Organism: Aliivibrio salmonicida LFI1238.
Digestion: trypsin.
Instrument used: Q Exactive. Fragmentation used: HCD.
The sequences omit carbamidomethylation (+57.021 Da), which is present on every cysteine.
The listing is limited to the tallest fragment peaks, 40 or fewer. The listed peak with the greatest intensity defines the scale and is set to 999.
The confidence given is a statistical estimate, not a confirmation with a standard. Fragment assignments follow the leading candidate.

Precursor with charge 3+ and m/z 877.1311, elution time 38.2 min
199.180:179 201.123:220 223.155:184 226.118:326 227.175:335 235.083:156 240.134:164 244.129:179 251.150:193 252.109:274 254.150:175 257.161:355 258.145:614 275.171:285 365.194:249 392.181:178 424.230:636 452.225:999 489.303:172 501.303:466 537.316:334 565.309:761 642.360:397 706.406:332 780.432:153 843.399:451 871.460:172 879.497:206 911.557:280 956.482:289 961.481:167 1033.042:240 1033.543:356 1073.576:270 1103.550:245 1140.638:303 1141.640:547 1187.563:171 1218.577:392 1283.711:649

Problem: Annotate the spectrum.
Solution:
- y2 +QK, 275.171
- y4 +TI, 489.303
- y6 +QY, 780.432
- y7 +V, 879.497
- y9 +GH, 1073.576
- y11 +PL, 1283.711
- y11(2+), 642.360
- y12(2+) +K, 706.406
- y17(2+), 1033.042
- b2 +SL, 201.123
- b4 +NH, 452.225
- b5 +I, 565.309
- b7 +YD, 843.399
- b8 +L, 956.482
- b9 +F, 1103.550
- b10 +D, 1218.577
- y2-H2O, 257.161
- y2-NH3, 258.145
- a4, 424.230
- a5, 537.316
- prec-NH3(3+), 871.460
- internal HI-CO, 223.155
- internal DK, 244.129
- internal HI, 251.150
- internal NH, 252.109
- internal LNH, 365.194
- internal IYD, 392.181
- y17(2+) M+1, 1033.543

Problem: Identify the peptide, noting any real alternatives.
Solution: SLNHIYDLFDKPLGHVQYTIQK
Certainty: 99%

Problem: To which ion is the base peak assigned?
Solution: The m/z 452.225 peak is b4, meaning the first 4 residues (SLNH), charge 1+.